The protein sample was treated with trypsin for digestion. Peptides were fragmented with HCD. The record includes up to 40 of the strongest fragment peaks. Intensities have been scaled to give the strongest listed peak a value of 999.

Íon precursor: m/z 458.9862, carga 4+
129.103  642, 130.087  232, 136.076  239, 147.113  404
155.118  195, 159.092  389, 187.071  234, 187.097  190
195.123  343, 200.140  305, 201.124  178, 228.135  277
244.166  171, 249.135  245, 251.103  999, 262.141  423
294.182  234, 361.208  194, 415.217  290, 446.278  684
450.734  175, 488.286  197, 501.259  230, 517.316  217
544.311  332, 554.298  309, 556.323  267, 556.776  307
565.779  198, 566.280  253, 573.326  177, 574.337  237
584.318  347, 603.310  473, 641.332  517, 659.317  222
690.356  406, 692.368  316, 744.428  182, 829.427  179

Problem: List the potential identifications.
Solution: KVFAAGEETAHMSLVDK - 99%

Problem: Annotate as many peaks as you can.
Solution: 446.278 b4, 129.103 y1-H2O, 262.141 y2, 147.113 y1, 692.368 y6, 556.776 y10-H2O(2+), 415.217 y7(2+), 556.323 b6-H2O, 566.280 y10(2+) isotope, 574.337 b6, 130.087 y1-NH3, 501.259 y9(2+), 517.316 b5, 565.779 y10(2+), 361.208 y3, 829.427 y7, 450.734 y8(2+)

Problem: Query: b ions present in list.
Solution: b4, b5 and b6.

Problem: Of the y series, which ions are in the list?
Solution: y1, y2, y3, y6, y7, y8, y9 and y10.